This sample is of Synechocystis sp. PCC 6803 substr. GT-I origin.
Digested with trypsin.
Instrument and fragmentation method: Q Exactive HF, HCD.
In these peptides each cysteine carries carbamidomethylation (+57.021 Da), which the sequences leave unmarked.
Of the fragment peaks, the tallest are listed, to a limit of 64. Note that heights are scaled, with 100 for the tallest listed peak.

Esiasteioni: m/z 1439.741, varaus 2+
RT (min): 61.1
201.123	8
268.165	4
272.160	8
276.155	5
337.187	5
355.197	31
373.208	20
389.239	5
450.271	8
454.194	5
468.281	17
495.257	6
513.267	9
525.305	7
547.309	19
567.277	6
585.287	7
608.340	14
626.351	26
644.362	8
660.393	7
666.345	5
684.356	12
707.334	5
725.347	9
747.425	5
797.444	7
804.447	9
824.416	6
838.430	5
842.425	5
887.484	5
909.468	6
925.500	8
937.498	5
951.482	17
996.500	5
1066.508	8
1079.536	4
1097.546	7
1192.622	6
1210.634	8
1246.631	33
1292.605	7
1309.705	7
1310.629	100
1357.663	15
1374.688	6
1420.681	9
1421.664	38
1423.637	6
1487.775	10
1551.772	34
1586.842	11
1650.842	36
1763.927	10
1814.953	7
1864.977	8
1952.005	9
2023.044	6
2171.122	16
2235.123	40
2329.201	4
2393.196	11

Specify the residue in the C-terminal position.
Residue: lysine (K).

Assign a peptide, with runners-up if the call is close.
{"SLATIGTPDASTIVIQPFDM(ox)GSIGTIEK": "very strong, 99%"}

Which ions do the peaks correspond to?
b2	201.123
b3	272.160
y2	276.155
b4-H2O	355.197
b4	373.208
y3	389.239
b5-H2O	468.281
b6-H2O	525.305
y5	547.309
int. PDASTI	585.287
b7-H2O	626.351
b7	644.362
y6	660.393
y7	747.425
y8	804.447
b9-H2O	838.430
y9-CH4SO	887.484
b10-H2O	909.468
y9	951.482
b11-H2O	996.500
y10	1066.508
b12-H2O	1097.546
b13-H2O	1210.634
y12-CH4SO	1246.631
b14-H2O	1309.705
y12	1310.629
y13-CH4SO	1374.688
y13-H2O	1420.681
y13-NH3	1421.664
y14-CH4SO	1487.775
y14	1551.772
y15-CH4SO	1586.842
y15	1650.842
y16	1763.927
y17	1864.977
y18	1952.005
y19	2023.044
y21-CH4SO	2171.122
y21	2235.123
y23-CH4SO	2329.201
y23	2393.196

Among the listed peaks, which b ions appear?
b2, b3, b4 and b7.

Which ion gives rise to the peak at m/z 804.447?
m/z: 804.447 | Ion: y8 | Description: the last 8 residues (GSIGTIEK), charge 1+

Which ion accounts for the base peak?
m/z 1310.629, ion y12, the last 12 residues (PFDMGSIGTIEK), charge 1+.

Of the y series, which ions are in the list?
y2, y3, y5, y6, y7, y8, y9, y10, y12, y14, y15, y16, y17, y18, y19, y21 and y23.